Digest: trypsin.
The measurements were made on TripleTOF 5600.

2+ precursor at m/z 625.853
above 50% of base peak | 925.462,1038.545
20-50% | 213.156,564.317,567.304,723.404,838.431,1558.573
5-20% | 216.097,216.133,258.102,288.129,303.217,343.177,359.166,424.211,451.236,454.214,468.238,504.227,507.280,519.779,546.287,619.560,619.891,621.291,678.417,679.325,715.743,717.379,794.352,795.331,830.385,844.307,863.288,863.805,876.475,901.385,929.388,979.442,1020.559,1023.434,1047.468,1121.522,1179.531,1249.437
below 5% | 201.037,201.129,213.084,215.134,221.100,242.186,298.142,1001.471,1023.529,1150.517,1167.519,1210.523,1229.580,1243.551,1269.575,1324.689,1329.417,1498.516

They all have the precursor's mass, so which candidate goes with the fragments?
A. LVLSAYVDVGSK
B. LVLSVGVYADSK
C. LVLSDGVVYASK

C fits best.

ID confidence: 0.99
Ion assignments:
468.238,y4
567.304,y5
723.404,y7
838.431,y8
925.462,y9
1038.545,y10
519.779,y10^2+
213.156,b2
216.133,y2-18